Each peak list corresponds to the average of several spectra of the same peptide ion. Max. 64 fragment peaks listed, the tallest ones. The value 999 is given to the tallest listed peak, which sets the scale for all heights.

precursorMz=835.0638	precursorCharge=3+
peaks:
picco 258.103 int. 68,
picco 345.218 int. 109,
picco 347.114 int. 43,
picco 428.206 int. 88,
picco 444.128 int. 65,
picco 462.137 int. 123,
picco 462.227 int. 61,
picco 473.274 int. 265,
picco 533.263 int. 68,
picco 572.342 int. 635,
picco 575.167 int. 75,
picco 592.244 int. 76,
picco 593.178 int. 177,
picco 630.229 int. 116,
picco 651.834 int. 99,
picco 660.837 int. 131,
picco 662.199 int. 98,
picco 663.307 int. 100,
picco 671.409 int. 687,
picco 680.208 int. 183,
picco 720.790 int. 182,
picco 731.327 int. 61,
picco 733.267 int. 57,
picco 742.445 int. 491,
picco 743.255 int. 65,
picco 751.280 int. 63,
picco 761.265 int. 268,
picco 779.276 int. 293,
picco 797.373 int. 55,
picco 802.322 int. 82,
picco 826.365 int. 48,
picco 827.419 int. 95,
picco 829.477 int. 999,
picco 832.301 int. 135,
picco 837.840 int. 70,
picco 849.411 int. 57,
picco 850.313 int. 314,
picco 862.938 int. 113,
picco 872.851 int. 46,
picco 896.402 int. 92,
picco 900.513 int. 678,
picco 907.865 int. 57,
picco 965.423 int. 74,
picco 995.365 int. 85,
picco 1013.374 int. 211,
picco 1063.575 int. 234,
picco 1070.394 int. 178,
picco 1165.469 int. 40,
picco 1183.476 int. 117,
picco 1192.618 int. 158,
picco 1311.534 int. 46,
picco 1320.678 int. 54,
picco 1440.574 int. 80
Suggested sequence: SGDSDMSVAYGIQEYASAVVQAVR
Probability: 0.99
Mods: none | Formula: C106H167N29O39S | Theoretical neutral mass: 2502.1697 Da
Peaks accounted for:
829.477 y8
671.409 y6
900.513 y9
572.342 y5
742.445 y7
850.313 b9
779.276 b8
761.265 b8-H2O
473.274 y4
1063.575 y10
1013.374 b10
680.208 b7
1070.394 b11
593.178 b6
1192.618 y11
832.301 b9-H2O
660.837 y12 2+
462.137 b5
1183.476 b12
862.938 y16 2+
345.218 y3
651.834 y12-H2O 2+
662.199 b7-H2O
827.419 y15 2+
428.206 int GIQE
995.365 b10-H2O
1440.574 b14
575.167 b6-H2O
258.103 int QE
444.128 b5-H2O
751.280 a8
462.227 int YGIQ
1320.678 y12
1311.534 b13
347.114 b4
1165.469 b12-H2O

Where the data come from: Taxon: Zea mays. The peptide ions were fragmented by CID.